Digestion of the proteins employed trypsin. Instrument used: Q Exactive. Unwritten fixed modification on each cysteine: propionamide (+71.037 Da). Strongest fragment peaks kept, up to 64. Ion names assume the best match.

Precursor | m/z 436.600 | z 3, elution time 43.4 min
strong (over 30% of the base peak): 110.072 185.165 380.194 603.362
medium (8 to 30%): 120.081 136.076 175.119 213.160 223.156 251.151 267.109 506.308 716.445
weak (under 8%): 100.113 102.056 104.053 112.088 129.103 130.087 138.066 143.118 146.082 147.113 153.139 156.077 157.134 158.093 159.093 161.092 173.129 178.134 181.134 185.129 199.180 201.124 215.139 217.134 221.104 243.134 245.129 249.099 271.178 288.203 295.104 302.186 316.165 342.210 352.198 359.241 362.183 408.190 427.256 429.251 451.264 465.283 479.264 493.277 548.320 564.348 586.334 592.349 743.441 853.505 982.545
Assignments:
m/z 175.119: y1
m/z 288.203: y2
m/z 359.241: y3
m/z 506.308: y4
m/z 603.362: y5
m/z 302.186: y5 2+
m/z 716.445: y6
m/z 853.505: y7
m/z 427.256: y7 2+
m/z 982.545: y8
m/z 548.320: y9 2+
m/z 213.160: b2
m/z 592.349: b5
m/z 158.093: y1-NH3
m/z 271.178: y2-NH3
m/z 342.210: y3-NH3
m/z 586.334: y5-NH3
m/z 185.165: a2
m/z 564.348: a5
m/z 157.134: int(AL-CO)
m/z 185.129: int(AL)
m/z 215.139: int(LE-CO)
m/z 217.134: int(PF-CO)
m/z 223.156: int(HI-CO)
m/z 243.134: int(LE)
m/z 245.129: int(PF)
m/z 249.099: int(EH-H2O)
m/z 251.151: int(HI)
m/z 267.109: int(EH)
m/z 316.165: int(PFA)
m/z 362.183: int(LEH-H2O)
m/z 380.194: int(LEH)
m/z 429.251: int(IPFA)
m/z 479.264: int(VLEH)
m/z 493.277: int(LEHI)
m/z 102.056: imm(E)
m/z 110.072: imm(H)
m/z 112.088: imm(R-NH3)
m/z 120.081: imm(F)
ID: LVLEHIPFALR
How sure: confident
Mods: none
Molecular formula: C63H102N16O14
Measured neutral mass: 1306.778 Da